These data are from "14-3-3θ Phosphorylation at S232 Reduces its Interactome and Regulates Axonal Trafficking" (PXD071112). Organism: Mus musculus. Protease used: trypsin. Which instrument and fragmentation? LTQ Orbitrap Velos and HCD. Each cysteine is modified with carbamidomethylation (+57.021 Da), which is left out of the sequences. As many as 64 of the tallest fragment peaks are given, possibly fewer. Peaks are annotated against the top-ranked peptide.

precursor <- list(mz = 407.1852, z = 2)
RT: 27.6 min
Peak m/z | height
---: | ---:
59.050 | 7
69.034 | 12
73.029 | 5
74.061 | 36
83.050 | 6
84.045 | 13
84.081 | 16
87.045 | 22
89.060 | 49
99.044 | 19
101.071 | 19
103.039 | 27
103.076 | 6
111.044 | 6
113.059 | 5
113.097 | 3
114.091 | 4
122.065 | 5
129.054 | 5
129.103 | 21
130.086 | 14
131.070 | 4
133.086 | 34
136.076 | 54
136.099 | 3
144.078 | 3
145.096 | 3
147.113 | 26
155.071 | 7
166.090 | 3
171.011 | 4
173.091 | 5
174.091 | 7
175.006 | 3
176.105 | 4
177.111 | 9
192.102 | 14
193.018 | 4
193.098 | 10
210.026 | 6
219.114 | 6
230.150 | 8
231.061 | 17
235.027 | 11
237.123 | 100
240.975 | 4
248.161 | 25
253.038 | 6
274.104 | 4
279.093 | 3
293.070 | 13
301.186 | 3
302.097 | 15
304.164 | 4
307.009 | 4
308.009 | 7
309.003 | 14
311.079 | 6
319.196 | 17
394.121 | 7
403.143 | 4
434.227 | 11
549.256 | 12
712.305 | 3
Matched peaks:
mz,ion
74.061,a1
84.081,immonium K-NH3
129.103,y1-H2O
130.086,y1-NH3
136.076,immonium Y
147.113,y1
230.150,y2-H2O
237.123,a2
248.161,y2
301.186,y3-H2O
302.097,int(DDA)
319.196,y3
434.227,y4
549.256,y5
712.305,y6
Possible sequences:
1) TYDDATK (prob. 99%)
Chemical formula: C34H52N8O15
Calculated monoisotopic mass: 812.3552 Da
Precursor error: +0.8 ppm
Intensity explained: 45%
Bond coverage: 6 of 6
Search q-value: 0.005
Peptide ends: one end was not made by the enzyme
Residues the ladder does not order: none